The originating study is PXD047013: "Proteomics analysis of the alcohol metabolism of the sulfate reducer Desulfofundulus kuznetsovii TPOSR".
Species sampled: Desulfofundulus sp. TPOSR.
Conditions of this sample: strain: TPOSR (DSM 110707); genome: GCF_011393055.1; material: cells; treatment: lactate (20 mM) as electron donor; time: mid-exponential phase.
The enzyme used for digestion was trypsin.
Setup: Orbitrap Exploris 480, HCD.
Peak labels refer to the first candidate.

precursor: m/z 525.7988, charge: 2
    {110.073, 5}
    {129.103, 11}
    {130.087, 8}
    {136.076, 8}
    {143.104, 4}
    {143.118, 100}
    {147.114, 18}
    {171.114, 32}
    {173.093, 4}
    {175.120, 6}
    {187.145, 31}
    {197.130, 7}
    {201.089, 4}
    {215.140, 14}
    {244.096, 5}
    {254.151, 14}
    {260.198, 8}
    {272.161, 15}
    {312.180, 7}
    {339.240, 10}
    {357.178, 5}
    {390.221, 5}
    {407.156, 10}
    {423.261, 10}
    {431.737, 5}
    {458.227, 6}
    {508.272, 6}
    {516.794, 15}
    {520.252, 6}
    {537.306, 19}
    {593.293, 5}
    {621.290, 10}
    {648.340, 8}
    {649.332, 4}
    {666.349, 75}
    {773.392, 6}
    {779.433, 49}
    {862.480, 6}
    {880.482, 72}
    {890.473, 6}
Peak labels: a2 143.118 | y5 666.349 | y7 880.482 | y6 779.433 | b2 171.114 | int(LT-CO) 187.145 | y4 537.306 | y1 147.114 | b3 272.161 | precursor-H2O++ 516.794 | int(LT) 215.140 | b3-H2O 254.151 | y1-H2O 129.103 | int(ENY) 407.156 | y3 423.261 | y1-NH3 130.087 | y2 260.198 | imm(Y) 136.076 | y5-H2O 648.340 | int(LT-H2O) 197.130 | b7-H2O 773.392 | int(TLEN) 458.227 | int(EN) 244.096 | int(LEN) 357.178 | y6++ 390.221 | y7-H2O++ 431.737
Candidate: GLTLENYLK
Match confidence: near certain
PTMs: none | Molecular formula: C48H79N11O15 | Calculated mass: 1049.5757 Da | Error: +7.0 ppm | Explained intensity: 87% | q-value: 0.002 | Protein match: Trigger factor (tig, A0A1M6IYP4) | Peptide ends: one end was not made by the enzyme